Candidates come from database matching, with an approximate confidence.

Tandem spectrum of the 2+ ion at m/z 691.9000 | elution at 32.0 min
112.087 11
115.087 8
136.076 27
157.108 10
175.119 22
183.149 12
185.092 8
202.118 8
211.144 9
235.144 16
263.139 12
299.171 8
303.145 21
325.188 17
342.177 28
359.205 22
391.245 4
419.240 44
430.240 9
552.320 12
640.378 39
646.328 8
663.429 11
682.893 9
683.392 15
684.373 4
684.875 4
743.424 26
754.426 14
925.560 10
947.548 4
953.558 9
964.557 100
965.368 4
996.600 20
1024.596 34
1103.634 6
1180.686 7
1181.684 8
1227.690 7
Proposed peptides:
* VYRPLNPLAPSR: almost certain
Calculated monoisotopic mass: 1381.7830 Da
Matched intensity: 84%
Backbone bonds with an ion: 7 of 11
From protein: ERO1-like protein beta (ERO1B, Q86YB8)
Location: 213-224
Organism: Homo sapiens
What each peak is: 175.119 -> y1, 359.205 -> y3, 430.240 -> y4, 640.378 -> y6, 754.426 -> y7, 964.557 -> y9, 263.139 -> b2, 419.240 -> b3, 743.424 -> b6, 953.558 -> b8, 1024.596 -> b9, 157.108 -> y1-H2O, 342.177 -> y3-NH3, 1103.634 -> b10-H2O, 552.320 -> b10-H2O++, 235.144 -> a2, 391.245 -> a3, 925.560 -> a8, 996.600 -> a9, 682.893 -> precursor-H2O++, 683.392 -> precursor-NH3++, 183.149 -> int PL-CO, 185.092 -> int PS, 211.144 -> int PL, 325.188 -> int PLN, 112.087 -> imm R-NH3, 136.076 -> imm Y

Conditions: The biological source of the sample is Homo sapiens. Fragmentation was carried out by HCD.